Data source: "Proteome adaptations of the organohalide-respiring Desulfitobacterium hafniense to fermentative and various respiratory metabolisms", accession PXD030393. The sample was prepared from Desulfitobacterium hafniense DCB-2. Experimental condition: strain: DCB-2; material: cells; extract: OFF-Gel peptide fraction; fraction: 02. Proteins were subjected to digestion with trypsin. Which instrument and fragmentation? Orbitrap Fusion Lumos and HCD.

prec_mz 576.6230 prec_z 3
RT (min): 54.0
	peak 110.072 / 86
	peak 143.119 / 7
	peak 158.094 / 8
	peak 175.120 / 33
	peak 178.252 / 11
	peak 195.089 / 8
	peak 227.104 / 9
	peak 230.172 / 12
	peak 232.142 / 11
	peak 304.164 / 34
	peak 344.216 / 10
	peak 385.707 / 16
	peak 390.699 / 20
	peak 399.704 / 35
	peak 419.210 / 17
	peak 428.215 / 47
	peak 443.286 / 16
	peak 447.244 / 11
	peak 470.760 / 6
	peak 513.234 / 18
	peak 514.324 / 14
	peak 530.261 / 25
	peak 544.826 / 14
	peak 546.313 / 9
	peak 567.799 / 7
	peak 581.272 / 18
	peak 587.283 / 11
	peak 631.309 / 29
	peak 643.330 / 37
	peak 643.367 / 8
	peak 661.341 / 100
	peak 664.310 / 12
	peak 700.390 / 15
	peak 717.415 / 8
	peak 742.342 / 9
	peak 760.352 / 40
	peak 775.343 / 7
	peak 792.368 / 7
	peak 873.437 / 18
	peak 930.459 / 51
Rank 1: no peptide assigned